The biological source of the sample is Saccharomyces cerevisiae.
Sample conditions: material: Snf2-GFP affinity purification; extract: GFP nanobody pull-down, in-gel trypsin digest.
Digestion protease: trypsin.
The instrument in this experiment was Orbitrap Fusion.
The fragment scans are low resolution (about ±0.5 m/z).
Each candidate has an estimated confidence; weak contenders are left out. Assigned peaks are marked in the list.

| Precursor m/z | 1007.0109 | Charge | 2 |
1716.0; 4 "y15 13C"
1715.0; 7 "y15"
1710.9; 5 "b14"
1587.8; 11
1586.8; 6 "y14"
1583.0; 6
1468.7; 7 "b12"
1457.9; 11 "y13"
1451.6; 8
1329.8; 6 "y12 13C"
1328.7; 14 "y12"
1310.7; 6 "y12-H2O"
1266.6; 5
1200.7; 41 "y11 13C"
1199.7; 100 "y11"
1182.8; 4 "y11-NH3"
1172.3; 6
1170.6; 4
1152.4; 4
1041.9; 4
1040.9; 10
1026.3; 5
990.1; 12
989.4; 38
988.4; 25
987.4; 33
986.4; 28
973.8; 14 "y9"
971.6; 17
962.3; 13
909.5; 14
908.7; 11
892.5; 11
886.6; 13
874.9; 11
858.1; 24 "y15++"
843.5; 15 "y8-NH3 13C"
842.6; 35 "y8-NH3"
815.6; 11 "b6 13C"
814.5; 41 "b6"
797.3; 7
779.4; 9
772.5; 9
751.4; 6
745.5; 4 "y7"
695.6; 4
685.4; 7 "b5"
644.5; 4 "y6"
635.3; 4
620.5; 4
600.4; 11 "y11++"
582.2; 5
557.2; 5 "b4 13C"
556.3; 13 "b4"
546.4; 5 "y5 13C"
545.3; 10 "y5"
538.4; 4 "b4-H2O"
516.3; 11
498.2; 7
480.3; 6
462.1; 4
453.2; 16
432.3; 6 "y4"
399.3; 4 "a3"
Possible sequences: {"[Carbamidomethyl]-IQKEEEPENNTVIEGVK": 0.65, "something unlisted": 0.35}
Neutral mass: 2012.007 Da